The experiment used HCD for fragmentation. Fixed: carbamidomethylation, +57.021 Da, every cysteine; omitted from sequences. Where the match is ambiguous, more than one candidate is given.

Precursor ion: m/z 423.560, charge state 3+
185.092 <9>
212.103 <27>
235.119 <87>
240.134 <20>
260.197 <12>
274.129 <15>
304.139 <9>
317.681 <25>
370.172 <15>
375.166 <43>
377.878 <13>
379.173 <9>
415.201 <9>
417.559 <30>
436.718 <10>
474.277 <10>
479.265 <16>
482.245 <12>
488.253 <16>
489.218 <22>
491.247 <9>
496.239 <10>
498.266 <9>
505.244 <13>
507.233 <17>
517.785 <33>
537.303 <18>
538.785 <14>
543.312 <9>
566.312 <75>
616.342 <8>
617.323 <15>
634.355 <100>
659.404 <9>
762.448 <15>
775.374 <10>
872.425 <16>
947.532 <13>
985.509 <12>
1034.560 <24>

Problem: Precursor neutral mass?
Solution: 1267.658 Da, the result of (m/z minus 1.00728) times 3.

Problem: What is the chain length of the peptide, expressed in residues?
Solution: 11 amino acid residues.

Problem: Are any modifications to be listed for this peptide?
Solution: No, none.

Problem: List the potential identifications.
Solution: {"HPSGQKPNYIK": "very likely"}

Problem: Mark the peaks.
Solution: 185.092 = PS internal, 212.103 = PN internal, 235.119 = b_2, 260.197 = y_2, 304.139 = b_3-H2O, 317.681 = y_5 2+, 370.172 = PSGQ internal, 375.166 = PNY internal, 377.878 = y_10 3+, 379.173 = b_4, 415.201 = b_8-NH3 2+, 417.559 = p-H2O 3+, 488.253 = PNYI internal, 489.218 = b_5-H2O, 496.239 = b_9-H2O 2+, 498.266 = PSGQK internal, 505.244 = b_9 2+, 507.233 = b_5, 517.785 = y_9 2+, 537.303 = y_4, 566.312 = y_10 2+, 634.355 = y_5, 762.448 = y_6, 947.532 = y_8, 1034.560 = y_9